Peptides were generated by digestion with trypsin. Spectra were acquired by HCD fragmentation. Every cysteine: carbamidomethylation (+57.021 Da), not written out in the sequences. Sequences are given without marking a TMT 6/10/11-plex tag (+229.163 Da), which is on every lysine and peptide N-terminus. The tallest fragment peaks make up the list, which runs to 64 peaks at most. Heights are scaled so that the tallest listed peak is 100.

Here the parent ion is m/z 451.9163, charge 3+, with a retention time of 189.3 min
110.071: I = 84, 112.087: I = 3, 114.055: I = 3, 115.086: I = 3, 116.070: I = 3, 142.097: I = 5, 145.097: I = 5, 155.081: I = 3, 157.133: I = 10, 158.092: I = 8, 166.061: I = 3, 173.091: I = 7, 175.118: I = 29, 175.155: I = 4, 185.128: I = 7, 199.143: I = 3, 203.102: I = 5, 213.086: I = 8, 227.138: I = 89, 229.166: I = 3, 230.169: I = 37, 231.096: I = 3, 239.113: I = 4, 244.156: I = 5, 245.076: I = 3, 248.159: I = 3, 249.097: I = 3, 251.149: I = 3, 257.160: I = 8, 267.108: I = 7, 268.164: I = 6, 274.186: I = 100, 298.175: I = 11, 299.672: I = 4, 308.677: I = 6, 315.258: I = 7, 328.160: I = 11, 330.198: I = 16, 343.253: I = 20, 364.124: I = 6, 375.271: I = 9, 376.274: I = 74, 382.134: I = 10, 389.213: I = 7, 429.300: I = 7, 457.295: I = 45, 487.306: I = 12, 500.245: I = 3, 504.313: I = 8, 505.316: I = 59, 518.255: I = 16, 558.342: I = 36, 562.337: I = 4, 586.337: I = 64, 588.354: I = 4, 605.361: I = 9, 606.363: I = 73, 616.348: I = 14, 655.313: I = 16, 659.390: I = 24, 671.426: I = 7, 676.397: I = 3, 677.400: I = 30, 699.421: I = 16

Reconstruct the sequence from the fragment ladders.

The 3+ precursor at m/z 451.9163 corresponds to a neutral mass of 1352.727 Da.

With water plus a proton (19.018) as the starting point, the y ladder from the C-terminus reads:
y1 175.118: +156.100 = R
y2 274.186: +99.068 = V
y3 389.213: +115.027 = D
y4 518.255: +129.042 = E
y5 655.313: +137.058 = H
Taking the last y ion from MH+ leaves 698.42 = an unassigned stretch

b series, reading in from the N-terminus, initial value a proton (1.007):
b1 343.253: +342.246 = L/I with the terminal +229.16
b2 457.295: +114.042 = N
b3 586.337: +129.042 = E
b4 699.421: +113.084 = L/I

The peptide LNELHEDVR is the match, with a theoretical mass of 1352.725 Da. The masses do not tell L from I, so that choice is not read from the ladders.

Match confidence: 99%
Ion assignments:
mz,ion
110.071,Imm-H
112.087,Imm-R-17
158.092,y1-17
175.118,y1
230.169,whole tag
239.113,internal-HE-28
245.076,internal-ED
249.097,internal-HE-18
251.149,internal-LH
257.160,y2-17
267.108,internal-HE
274.186,y2
315.258,a1
328.160,y5^2
343.253,b1
364.124,internal-HED-18
382.134,internal-HED
389.213,y3
429.300,a2
457.295,b2
500.245,y4-18
518.255,y4
558.342,a3
586.337,b3
655.313,y5
671.426,a4
699.421,b4